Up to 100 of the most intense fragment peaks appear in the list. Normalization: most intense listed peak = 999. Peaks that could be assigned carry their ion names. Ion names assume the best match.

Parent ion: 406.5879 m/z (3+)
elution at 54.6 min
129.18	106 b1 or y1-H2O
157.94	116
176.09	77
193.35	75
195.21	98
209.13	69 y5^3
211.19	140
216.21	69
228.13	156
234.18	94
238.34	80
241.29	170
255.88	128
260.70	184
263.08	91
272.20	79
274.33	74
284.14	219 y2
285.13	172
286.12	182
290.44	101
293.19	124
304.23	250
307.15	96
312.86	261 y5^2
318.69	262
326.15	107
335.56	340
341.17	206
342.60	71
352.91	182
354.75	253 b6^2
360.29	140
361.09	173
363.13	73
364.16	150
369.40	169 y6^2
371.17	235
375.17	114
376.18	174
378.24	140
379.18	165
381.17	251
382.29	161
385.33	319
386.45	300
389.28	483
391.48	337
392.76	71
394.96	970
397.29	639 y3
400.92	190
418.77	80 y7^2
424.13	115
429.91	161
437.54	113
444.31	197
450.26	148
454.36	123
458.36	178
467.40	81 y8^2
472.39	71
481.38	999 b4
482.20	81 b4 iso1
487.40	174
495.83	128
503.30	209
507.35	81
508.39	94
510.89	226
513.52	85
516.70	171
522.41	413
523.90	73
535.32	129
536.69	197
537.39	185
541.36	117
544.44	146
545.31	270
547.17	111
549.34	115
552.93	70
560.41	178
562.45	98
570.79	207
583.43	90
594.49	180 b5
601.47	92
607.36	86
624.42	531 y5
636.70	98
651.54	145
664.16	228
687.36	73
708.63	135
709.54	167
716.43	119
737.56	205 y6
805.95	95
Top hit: [Carbamidomethyl]-ARPVINILHK [tentative]
Observed mass: 1216.742 Da

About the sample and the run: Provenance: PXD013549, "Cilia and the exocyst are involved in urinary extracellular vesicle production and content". Sample source (organism): Canis lupus familiaris. Sample details: strain: MDCK; material: extracellular vesicles from conditioned medium; medium: MEM with 5% exosome-depleted FBS; extract: ultracentrifugation pellet, tryptic digest. The proteins underwent trypsin digestion. Data acquired on LTQ Orbitrap Elite. Fragment tolerance: 0.5 m/z.